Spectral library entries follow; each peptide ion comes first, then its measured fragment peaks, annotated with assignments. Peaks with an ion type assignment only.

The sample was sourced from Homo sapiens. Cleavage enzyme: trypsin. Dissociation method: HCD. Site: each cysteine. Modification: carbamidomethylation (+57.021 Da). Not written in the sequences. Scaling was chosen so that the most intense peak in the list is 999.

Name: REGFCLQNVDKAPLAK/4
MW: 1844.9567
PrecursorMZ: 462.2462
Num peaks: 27
101.071 70 imm Q
120.081 999 imm F
129.102 269 y(1)-H2O
130.086 187 y(1)-NH3
133.043 430 imm C(cam)
147.113 250 y(1)
218.149 196 y(2)
242.150 106 LQ internal
246.127 143 CL-CO internal
274.121 53 CL internal
286.150 55 b(2)
315.176 79 a(3)
343.172 614 b(3)
428.286 296 y(4)
478.281 143 y(9)²⁺
490.240 675 b(4)
499.322 118 y(5)
533.306 227 y(10)-H2O²⁺
533.799 335 y(10)-NH3²⁺
542.309 175 y(10)²⁺
598.854 372 y(11)²⁺
622.278 98 a(5)
650.272 305 b(5)
678.866 88 y(12)²⁺
742.444 194 y(7)
841.512 85 y(8)
955.556 145 y(9)
Confidence: 0.99

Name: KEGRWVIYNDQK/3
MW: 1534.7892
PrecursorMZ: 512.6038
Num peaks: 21
101.071 219 imm Q
129.102 999 y(1)-H2O
130.086 323 y(1)-NH3
136.076 328 imm Y
147.113 419 y(1)
159.091 110 imm W
240.134 170 b(2)-H2O
257.160 262 y(2)-H2O
258.144 558 b(2)
275.171 252 y(2)
393.139 121 YND internal
426.740 100 b(7)-NH3²⁺
506.927 305 p-NH3³⁺
622.807 224 b(10)-NH3²⁺
631.319 207 b(10)²⁺
639.833 210 y(10)²⁺
667.305 210 y(5)
695.845 125 y(11)-NH3²⁺
704.353 417 y(11)²⁺
739.394 153 b(6)-NH3
780.395 133 y(6)
Confidence: 0.99

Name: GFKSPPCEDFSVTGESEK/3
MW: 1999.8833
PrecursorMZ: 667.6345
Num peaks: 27
102.055 111 imm E
120.081 960 imm F
129.102 999 y(1)-H2O
130.086 130 y(1)-NH3
133.043 82 imm C(cam)
147.113 220 y(1)
177.102 455 a(2)
205.097 117 b(2)
235.108 130 FS internal
307.668 101 b(6)²⁺
363.187 252 y(3)
402.212 87 b(4)-H2O
420.223 152 b(4)
492.231 89 y(4)
502.160 111 PCED internal
517.278 156 b(5)
549.251 416 y(5)
599.212 285 PPCED internal
650.299 964 y(6)
749.366 507 y(7)
774.360 88 b(7)
791.337 216 y(14)²⁺
836.398 820 y(8)
983.470 220 y(9)
1018.429 211 b(9)
1098.494 213 y(10)
1227.531 91 y(11)
Confidence: 0.99

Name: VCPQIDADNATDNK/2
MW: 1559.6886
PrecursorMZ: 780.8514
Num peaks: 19
129.102 207 y(1)-H2O
147.113 109 y(1)
198.123 125 PQ-CO internal
226.118 920 PQ internal
232.111 435 a(2)
260.106 664 b(2)
261.155 148 y(2)
339.202 194 PQI internal
454.229 158 PQID internal
485.216 103 b(4)
593.768 99 y(11)-H2O²⁺
640.292 111 PQIDAD internal
651.301 728 y(12)²⁺
662.311 143 y(6)
777.334 126 y(7)
848.372 194 y(8)
963.402 439 y(9)
1076.482 658 y(10)
1301.595 999 y(12)
Confidence: 0.99